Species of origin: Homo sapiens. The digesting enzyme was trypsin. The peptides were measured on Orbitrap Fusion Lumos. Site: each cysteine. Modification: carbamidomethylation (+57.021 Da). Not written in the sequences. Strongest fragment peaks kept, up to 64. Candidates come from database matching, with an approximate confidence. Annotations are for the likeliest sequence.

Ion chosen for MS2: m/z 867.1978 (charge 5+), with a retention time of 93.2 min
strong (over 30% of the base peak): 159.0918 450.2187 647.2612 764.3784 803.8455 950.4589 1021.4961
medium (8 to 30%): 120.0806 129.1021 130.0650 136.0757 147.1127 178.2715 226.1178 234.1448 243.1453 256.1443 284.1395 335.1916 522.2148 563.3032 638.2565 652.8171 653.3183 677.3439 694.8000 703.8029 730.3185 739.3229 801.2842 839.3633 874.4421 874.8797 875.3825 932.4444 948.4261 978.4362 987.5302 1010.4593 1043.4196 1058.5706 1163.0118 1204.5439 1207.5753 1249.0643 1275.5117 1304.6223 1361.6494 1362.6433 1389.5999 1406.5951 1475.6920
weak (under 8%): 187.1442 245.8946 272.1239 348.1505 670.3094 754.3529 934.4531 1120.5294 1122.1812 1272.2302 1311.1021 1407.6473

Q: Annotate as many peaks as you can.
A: 147.1127 is y(1); 234.1448 is y(2); 335.1916 is y(3); 450.2187 is y(4); 563.3032 is y(5); 677.3439 is y(6); 764.3784 is y(7); 950.4589 is y(8); 1021.4961 is y(9); 1207.5753 is y(10); 1304.6223 is y(11); 652.8171 is y(11)++; 1361.6494 is y(12); 1475.6920 is y(13); 243.1453 is b(2); 1043.4196 is b(9); 522.2148 is b(9)++; 647.2612 is b(11)++; 1406.5951 is b(12); 703.8029 is b(12)++; 739.3229 is b(13)++; 803.8455 is b(14)++; 839.3633 is b(15)++; 874.8797 is b(16)++; 129.1021 is y(1)-H2O; 932.4444 is y(8)-H2O; 226.1178 is b(2)-NH3; 348.1505 is b(6)-NH3++; 1275.5117 is b(11)-H2O; 638.2565 is b(11)-H2O++; 694.8000 is b(12)-H2O++; 730.3185 is b(13)-H2O++; 256.1443 is PW-CO internal; 272.1239 is AEA internal; 284.1395 is PW internal; 120.0806 is imm(F); 136.0757 is imm(Y); 653.3183 is y(11)++ iso1; 875.3825 is b(16)++ iso1; 1362.6433 is y(12) iso1

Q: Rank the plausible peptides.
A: NKHM(ox)NADTDYSIAEAAFNKGETAM(ox)TINGPWAWSNIDTSK
Assignment confidence: 0.98
Competing matches: none in contention

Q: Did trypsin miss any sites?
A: missed=2; after K2 and K19.

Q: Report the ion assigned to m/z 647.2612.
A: m/z 647.2612 represents b(11)++, namely the first 11 residues (NKHMNADTDYS), charge 2+.

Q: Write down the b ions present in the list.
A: b2, b9, b11, b12, b13, b14, b15 and b16.